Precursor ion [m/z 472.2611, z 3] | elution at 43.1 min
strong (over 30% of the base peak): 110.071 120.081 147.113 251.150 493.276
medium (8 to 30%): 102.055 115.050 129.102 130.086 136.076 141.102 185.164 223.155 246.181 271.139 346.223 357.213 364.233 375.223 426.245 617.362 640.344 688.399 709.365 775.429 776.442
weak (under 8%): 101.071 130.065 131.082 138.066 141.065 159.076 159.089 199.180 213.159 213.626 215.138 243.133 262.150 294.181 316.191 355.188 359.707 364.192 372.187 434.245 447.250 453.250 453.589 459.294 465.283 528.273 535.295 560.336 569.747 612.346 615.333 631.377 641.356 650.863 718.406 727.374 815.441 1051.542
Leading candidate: HLLEFSAK[+114.0429]EVK
Estimated confidence: very high
Competing matches: none close
PTMs: a diglycine remnant of ubiquitin on K8 | Molecular formula: C64H103N17O19 | Calculated mass: 1413.7616 Da | Mass error: -0.1 ppm | Cleavages seen: 9 of 10 | From protein: Cyclic AMP-dependent transcription factor ATF-6 alpha (Atf6, F6VAN0) | Taxon: Mus musculus | Precursor neutral mass: 1413.761 Da | Order taken from the database: H1-L2
Annotation: 120.081 F immonium; 493.276 b4; 251.150 b2; 110.071 H immonium; 147.113 y1; 688.399 y5; 617.362 y4; 129.102 y1-18; 223.155 a2; 775.429 y6; 640.344 b5; 130.086 y1-17; 246.181 y2; 102.055 E immonium; 364.233 b3; 346.223 b3-18; 357.213 y3-18; 709.365 b6-18; 375.223 y3; 159.076 internal-SA; 612.346 a5; 141.065 internal-SA-18; 727.374 b6; 372.187 internal-K[+114.0429]E; 465.283 a4; 364.192 b6^2; 131.082 internal-SA-28; 215.138 internal-LE-28; 243.133 internal-LE; 355.188 b6-18^2; 1051.542 y8

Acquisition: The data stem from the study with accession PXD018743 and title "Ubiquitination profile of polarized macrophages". Derived from Mus musculus. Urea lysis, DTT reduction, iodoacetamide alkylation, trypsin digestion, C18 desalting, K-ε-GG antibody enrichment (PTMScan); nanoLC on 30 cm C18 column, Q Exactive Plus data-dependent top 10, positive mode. Sample details: material: macrophages; treatment: interleukin-4; extract: K-ε-GG ubiquitin remnant peptide enrichment. Digestion was done with trypsin. Tandem mass spectra were obtained by HCD.